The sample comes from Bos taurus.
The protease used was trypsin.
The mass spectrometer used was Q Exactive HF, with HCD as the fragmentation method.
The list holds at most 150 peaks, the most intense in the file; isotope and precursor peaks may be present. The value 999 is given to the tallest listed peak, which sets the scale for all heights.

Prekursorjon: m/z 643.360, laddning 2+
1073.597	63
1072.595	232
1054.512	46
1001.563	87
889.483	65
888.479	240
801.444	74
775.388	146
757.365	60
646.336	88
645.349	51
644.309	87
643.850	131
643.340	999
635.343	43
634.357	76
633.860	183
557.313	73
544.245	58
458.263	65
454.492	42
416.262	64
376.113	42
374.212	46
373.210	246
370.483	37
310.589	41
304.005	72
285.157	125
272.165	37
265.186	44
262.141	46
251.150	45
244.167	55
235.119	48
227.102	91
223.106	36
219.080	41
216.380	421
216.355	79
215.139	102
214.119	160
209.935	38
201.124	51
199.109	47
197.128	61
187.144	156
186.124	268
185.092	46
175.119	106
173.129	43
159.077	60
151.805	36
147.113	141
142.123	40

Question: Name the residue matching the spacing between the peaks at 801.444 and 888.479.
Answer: The gap is 87.035, which matches serine (S), residue mass 87.032.

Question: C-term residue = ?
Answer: Arginine [R].

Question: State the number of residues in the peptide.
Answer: It has 12 residues.

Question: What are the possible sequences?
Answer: NVALSGVVEELR 99%

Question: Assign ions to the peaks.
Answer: [(175.119, "y1"), (186.124, "a2"), (214.119, "b2"), (285.157, "b3"), (801.444, "y7"), (888.479, "y8"), (889.483, "y8 isotope"), (1001.563, "y9"), (1072.595, "y10"), (1073.597, "y10 isotope")]

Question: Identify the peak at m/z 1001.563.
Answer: Ion y9 is the peak at m/z 1001.563: the last 9 residues (LSGVVEELR), charge 1+.

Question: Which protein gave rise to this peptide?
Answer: E3 ubiquitin-protein ligase TRIM65 (TRIM65, E1BKW8), residues 63 to 74.

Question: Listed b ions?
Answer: b2 and b3.

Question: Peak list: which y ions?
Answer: y1, y7, y8, y9 and y10.